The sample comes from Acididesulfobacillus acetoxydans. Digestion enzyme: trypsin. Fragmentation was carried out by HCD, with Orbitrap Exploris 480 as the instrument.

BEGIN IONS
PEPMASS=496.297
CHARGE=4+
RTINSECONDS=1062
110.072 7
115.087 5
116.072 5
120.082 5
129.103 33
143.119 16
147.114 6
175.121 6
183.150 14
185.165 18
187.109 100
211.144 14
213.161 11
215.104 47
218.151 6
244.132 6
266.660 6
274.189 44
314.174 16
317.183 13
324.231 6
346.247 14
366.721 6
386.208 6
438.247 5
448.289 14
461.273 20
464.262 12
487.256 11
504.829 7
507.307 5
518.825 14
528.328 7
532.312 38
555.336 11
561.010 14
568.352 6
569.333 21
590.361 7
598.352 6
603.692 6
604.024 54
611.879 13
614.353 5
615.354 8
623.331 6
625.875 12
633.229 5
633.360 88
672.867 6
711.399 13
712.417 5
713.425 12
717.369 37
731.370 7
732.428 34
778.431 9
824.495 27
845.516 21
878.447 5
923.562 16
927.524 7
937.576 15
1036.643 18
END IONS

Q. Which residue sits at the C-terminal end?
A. Lysine (K).

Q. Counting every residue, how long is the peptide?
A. Length: 18 residues.

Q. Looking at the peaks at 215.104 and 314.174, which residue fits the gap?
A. Taking the difference yields 99.070, in agreement with valine (V), residue mass 99.068.

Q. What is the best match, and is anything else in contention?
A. DVVLKKEDPLLVTADKAK (prob. 99%)

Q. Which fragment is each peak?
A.
y1-H2O 129.103
y1 147.114
internal-PL-CO 183.150
internal-VL-CO 185.165
a2 187.109
internal-PL 211.144
internal-VL 213.161
b2 215.104
y2 218.151
internal-DK 244.132
y5++ 266.660
b3 314.174
y6++ 317.183
internal-PLL 324.231
y3 346.247
y7++ 366.721
internal-ADKA 386.208
y4 461.273
b8++ 464.262
y10++ 528.328
y5 532.312
b10++ 569.333
y6-H2O 615.354
b11++ 625.875
y6 633.360
y7 732.428
y8 845.516
b8 927.524

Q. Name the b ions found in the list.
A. b2, b3, b8, b10 and b11.

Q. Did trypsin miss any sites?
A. 3 altogether: after K5, K6 and K16.

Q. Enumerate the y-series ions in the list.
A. y1, y2, y3, y4, y5, y6, y7, y8 and y10.